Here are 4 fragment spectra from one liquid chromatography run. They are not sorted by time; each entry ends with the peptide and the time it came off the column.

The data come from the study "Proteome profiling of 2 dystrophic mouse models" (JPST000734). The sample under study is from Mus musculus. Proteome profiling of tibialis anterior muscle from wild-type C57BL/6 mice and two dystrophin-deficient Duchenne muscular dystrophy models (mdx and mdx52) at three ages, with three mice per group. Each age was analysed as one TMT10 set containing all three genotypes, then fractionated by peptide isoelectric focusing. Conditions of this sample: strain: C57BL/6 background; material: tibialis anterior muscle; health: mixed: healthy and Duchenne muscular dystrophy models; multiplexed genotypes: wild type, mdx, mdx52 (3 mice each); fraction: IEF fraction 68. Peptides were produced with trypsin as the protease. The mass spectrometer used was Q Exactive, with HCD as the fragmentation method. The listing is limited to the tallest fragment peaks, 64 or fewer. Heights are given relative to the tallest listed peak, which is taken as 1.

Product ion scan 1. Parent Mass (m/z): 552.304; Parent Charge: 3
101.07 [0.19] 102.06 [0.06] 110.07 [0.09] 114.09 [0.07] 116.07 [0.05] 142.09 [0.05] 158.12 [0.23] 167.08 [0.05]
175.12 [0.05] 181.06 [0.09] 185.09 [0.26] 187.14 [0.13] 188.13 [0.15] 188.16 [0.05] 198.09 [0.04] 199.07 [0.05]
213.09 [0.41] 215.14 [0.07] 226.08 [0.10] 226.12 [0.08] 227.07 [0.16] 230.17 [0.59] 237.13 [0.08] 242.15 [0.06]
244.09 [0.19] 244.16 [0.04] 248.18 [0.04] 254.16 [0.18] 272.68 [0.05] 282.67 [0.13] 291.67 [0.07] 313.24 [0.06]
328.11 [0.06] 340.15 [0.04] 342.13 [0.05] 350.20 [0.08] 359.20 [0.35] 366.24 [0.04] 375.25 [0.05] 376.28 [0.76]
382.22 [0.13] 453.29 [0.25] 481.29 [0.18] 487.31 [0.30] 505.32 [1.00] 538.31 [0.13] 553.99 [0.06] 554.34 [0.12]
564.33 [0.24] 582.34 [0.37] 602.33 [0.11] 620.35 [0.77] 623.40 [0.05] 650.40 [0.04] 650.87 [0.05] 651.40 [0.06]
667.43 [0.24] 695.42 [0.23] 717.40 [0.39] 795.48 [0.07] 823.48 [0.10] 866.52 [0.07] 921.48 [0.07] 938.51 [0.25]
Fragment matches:
| m/z | ion |
|---|---|
| 101.07 | Q immonium |
| 102.06 | E immonium |
| 185.09 | DP-CO internal |
| 187.14 | TL-CO internal |
| 213.09 | DP internal |
| 215.14 | TL internal |
| 226.12 | PQ internal |
| 230.17 | intact tag |
| 237.13 | b2-NH3 |
| 242.15 | LQ internal |
| 244.09 | QD internal |
| 244.16 | y2-H2O 2+ |
| 254.16 | b2 |
| 282.67 | b5-H2O 2+ |
| 291.67 | b5 2+ |
| 328.11 | DPD internal |
| 342.13 | PDE internal |
| 350.20 | y4-H2O 2+ |
| 359.20 | y4 2+ |
| 376.28 | y1 |
| 382.22 | b3 |
| 453.29 | a4 |
| 481.29 | b4 |
| 487.31 | y2-H2O |
| 505.32 | y2 |
| 554.34 | a5 |
| 564.33 | b5-H2O |
| 582.34 | b5 |
| 602.33 | y3-H2O |
| 620.35 | y3 |
| 667.43 | a6 |
| 695.42 | b6 |
| 717.40 | y4 |
| 795.48 | a7 |
| 823.48 | b7 |
| 921.48 | b8-NH3 |
| 938.51 | b8 |
Call: RPQVTLQDPDEK(tmt)
Conf.: secure
Elution time: 24.3 minutes

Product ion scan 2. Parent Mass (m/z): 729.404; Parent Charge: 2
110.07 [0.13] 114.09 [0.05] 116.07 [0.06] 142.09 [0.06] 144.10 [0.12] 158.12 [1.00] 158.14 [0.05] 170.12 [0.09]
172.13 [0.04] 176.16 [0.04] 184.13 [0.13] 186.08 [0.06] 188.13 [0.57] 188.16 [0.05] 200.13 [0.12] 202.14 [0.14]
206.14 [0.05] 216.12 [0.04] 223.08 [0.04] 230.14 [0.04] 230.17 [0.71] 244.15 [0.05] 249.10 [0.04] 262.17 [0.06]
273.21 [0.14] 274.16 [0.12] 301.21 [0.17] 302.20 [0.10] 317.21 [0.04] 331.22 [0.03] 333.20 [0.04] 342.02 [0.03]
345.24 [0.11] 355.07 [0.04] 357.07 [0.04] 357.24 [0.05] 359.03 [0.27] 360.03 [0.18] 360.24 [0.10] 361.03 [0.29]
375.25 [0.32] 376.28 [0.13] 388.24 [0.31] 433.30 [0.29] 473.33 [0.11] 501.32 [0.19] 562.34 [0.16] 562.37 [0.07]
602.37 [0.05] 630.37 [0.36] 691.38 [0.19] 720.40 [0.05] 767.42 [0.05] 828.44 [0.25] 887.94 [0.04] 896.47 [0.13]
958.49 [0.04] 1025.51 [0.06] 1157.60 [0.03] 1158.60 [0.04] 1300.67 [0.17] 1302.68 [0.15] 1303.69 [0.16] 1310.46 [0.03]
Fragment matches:
| m/z | ion |
|---|---|
| 110.07 | H immonium |
| 230.17 | intact tag |
| 273.21 | a1 |
| 301.21 | b1 |
| 360.24 | a2 |
| 376.28 | y1 |
| 388.24 | b2 |
| 433.30 | y2 |
| 473.33 | a3 |
| 501.32 | b3 |
| 562.34 | y3 |
| 602.37 | a4 |
| 630.37 | b4 |
| 691.38 | y4 |
| 720.40 | parent-H2O 2+ |
| 767.42 | b5 |
| 828.44 | y5 |
| 896.47 | b6 |
| 1025.51 | b7 |
| 1157.60 | y8 |
| 1158.60 | y8 isotope |
Call: (tmt)-ASLEHEEGK(tmt)
Conf.: secure
Elution time: 19.9 minutes

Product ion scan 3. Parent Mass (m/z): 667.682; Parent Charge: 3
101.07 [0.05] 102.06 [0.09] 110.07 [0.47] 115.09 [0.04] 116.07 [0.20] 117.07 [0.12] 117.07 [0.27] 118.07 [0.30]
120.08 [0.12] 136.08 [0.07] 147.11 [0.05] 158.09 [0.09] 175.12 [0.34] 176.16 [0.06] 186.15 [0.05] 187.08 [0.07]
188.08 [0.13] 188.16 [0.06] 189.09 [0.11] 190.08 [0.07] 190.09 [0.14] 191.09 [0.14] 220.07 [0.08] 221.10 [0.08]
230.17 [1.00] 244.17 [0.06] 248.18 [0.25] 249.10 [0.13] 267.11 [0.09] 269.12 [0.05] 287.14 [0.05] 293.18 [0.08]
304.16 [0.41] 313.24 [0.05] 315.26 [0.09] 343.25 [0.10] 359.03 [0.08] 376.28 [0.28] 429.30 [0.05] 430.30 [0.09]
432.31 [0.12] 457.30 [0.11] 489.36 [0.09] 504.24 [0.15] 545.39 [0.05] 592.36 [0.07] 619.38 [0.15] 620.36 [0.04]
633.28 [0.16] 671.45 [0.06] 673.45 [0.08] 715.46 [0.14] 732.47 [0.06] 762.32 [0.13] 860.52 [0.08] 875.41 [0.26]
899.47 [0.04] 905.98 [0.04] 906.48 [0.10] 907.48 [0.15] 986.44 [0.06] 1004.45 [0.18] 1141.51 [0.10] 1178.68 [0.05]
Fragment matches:
| m/z | ion |
|---|---|
| 101.07 | Q immonium |
| 102.06 | E immonium |
| 110.07 | H immonium |
| 120.08 | F immonium |
| 158.09 | y1-NH3 |
| 175.12 | y1 |
| 230.17 | intact tag |
| 287.14 | y2-NH3 |
| 304.16 | y2 |
| 504.24 | y4 |
| 620.36 | b8 2+ |
| 633.28 | y5 |
| 732.47 | b4 |
| 762.32 | y6 |
| 860.52 | b5 |
| 875.41 | y7 |
| 986.44 | y8-H2O |
| 1004.45 | y8 |
| 1141.51 | y9 |
Call: FRK(tmt)AQHELEEAEER
Conf.: secure
Elution time: 43.1 minutes

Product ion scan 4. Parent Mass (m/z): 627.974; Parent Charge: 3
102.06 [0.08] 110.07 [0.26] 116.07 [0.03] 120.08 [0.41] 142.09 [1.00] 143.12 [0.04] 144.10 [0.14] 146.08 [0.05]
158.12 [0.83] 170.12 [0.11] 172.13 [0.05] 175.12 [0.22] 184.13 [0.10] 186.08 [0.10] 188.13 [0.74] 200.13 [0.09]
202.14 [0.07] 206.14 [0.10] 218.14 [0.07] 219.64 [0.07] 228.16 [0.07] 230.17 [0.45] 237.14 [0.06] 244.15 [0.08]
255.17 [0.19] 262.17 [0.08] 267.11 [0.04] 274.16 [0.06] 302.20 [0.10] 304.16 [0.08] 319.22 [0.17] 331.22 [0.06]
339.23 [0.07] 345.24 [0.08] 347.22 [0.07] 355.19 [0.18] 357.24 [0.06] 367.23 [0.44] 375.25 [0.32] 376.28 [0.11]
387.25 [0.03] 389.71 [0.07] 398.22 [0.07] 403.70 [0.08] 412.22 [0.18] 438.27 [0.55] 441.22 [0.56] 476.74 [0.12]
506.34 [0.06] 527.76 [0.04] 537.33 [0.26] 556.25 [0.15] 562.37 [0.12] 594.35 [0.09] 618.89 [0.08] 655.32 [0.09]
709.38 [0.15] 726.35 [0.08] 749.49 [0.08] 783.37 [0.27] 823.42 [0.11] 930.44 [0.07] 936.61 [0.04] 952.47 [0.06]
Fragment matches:
| m/z | ion |
|---|---|
| 102.06 | E immonium |
| 110.07 | H immonium |
| 120.08 | F immonium |
| 175.12 | y1 |
| 219.64 | b2 2+ |
| 230.17 | intact tag |
| 267.11 | HE internal |
| 304.16 | y2 |
| 339.23 | a1 |
| 355.19 | b5 2+ |
| 367.23 | b1 |
| 403.70 | b6-NH3 2+ |
| 412.22 | b6 2+ |
| 438.27 | b2 |
| 441.22 | y3 |
| 476.74 | b7 2+ |
| 537.33 | b3 |
| 556.25 | y4 |
| 594.35 | b4 |
| 655.32 | y5 |
| 709.38 | b5 |
| 726.35 | y6 |
| 783.37 | y7 |
| 823.42 | b6 |
| 930.44 | y8 |
| 952.47 | b7 |
Call: (tmt)-HAVGN(deam)NEFGAVDHER
Conf.: secure
Elution time: 21.4 minutes